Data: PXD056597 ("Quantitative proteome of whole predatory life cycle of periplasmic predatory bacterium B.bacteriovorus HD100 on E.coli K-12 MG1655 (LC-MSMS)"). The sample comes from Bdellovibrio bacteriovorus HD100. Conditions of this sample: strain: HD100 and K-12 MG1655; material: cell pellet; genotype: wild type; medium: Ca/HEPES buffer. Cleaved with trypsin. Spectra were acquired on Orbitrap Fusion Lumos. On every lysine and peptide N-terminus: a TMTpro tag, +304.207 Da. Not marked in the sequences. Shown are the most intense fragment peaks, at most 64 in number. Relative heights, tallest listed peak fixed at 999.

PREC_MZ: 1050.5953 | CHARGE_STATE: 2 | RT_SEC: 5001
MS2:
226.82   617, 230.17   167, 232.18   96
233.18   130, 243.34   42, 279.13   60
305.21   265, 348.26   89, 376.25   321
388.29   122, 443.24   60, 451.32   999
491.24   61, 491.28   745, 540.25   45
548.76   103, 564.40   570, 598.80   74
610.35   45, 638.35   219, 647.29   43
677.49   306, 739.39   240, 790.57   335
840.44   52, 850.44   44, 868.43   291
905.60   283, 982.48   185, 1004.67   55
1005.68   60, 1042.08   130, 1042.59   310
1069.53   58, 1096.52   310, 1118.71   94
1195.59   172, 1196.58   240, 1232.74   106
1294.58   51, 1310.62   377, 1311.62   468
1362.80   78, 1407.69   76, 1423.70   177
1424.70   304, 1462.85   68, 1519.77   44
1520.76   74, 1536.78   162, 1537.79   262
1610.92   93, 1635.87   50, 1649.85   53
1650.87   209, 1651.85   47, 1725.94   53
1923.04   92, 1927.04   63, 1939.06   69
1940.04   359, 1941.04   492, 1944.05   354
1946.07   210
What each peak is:
451.32,y1 +K
564.40,y2 +L
677.49,y3 +L
790.57,y4 +L
905.60,y5 +D
1004.67,y6 +V
1118.71,y7 +N
1232.74,y8 +N
1462.85,y10 +TE
376.25,b1 +A
491.28,b2 +D
638.35,b3 +F
739.39,b4 +T
868.43,b5 +E
982.48,b6 +N
1096.52,b7 +N
1195.59,b8 +V
1310.62,b9 +D
1423.70,b10 +L
1536.78,b11 +L
1519.77,b11-NH3
348.26,a1
610.35,a3
840.44,a5
1042.08,prec-NH3++
305.21,cleaved tag
1042.59,prec-NH3++ iso1
1196.58,b8 iso1
1311.62,b9 iso1
1424.70,b10 iso1
1520.76,b11-NH3 iso1
1537.79,b11 iso1
Ranking:
1) ADFTENNVDLLLK: secure, 99%
Precursor error: +0.0 ppm; Backbone bonds with an ion: 12 of 12; From protein: Carbamoyl-phosphate synthase (carB, Q6MPJ5); Position in protein: 468-480; Precursor neutral mass: 2099.176 Da